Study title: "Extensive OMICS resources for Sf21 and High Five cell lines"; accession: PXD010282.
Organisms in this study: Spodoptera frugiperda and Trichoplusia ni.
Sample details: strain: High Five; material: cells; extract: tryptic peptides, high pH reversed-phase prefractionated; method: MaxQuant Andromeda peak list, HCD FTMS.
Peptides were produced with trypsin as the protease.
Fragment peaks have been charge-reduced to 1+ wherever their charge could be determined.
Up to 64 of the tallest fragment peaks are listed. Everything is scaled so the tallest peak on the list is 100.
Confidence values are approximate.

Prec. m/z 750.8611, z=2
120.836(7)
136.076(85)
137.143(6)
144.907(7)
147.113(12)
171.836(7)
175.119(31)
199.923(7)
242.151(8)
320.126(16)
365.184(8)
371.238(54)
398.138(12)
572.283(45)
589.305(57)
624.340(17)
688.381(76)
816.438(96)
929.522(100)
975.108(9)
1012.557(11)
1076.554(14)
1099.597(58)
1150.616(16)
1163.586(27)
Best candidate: SSYSM[Oxidation]LQVW[Dioxidation]PVR
Certainty: fairly high, 90%
Other possibilities: -
Calculated mass: 1499.7079 Da
Matched intensity: 88%
Cleavages seen: 8 of 11
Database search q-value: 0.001
Protein match: H(+)-transporting two-sector ATPase (LOC113496116, A0A7E5VRS4)
Location: 201-212
Measured neutral mass: 1499.708 Da
Order taken from the database: S1-Y3, P10-V11
Fragment annotation: 929.522: y7, 816.438: y6, 136.076: imm Y, 688.381: y5, 1099.597: y9-CH4SO, 589.305: y4, 371.238: y3, 572.283: y4-NH3, 175.119: y1, 1163.586: y9, 320.126: b3-H2O, 1076.554: y8, 398.138: int(YSM[Oxidation]), 1012.557: y8-CH4SO, 242.151: int(LQ)